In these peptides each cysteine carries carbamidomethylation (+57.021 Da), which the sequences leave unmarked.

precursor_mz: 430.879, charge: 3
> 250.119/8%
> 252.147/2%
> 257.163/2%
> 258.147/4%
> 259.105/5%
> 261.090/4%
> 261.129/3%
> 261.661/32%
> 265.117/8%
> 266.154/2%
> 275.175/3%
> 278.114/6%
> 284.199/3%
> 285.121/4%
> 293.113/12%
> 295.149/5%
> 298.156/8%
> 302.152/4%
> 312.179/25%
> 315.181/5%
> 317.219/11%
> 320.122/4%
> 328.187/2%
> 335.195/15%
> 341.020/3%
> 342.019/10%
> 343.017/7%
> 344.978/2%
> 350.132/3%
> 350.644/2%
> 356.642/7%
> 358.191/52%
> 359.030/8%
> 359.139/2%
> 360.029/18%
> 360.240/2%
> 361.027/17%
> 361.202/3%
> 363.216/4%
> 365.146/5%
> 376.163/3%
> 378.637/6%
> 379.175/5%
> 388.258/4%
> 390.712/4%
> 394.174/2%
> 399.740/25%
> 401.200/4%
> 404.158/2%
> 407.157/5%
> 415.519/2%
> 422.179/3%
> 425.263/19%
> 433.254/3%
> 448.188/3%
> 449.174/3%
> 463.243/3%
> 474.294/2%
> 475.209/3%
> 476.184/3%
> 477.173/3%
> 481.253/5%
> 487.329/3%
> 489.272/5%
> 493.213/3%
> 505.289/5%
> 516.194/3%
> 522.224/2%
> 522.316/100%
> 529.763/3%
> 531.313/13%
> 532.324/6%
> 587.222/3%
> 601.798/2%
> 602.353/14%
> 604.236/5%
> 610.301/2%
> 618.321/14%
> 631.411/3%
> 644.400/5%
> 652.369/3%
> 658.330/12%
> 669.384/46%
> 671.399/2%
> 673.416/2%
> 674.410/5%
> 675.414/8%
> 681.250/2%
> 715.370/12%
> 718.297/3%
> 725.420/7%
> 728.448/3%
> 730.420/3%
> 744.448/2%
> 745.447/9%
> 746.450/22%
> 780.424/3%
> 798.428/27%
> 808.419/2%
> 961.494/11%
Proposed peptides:
* AGSNYEFPIHR | 0.99
PTMs: none
Monoisotopic mass: 1289.6153 Da
Explained intensity: 40%
Cleavages seen: 7 of 10
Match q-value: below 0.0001
Organism: Myxococcus xanthus
Neutral mass: 1289.615 Da
Residues the ladder does not order: G2-N4, H10-R11
Peak identities: 259.105 (int(GSN)); 261.661 (y4^2); 295.149 (y2-NH3); 312.179 (y2); 335.195 (y5^2); 365.146 (int(SNY)); 390.712 (y6-H2O^2); 407.157 (int(NYE)); 425.263 (y3); 476.184 (b5-NH3); 481.253 (y7^2); 505.289 (y4-NH3); 522.316 (y4); 529.763 (y8-NH3^2); 604.236 (b6-H2O); 610.301 (y10^2); 669.384 (y5); 780.424 (y6-H2O); 798.428 (y6); 961.494 (y7)

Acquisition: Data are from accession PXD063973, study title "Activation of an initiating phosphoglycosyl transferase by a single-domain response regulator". Sample source (organism): Myxococcus xanthus DK 1622. Peptides were produced with trypsin as the protease. Instrument: Orbitrap Exploris 480 (fragmentation by HCD).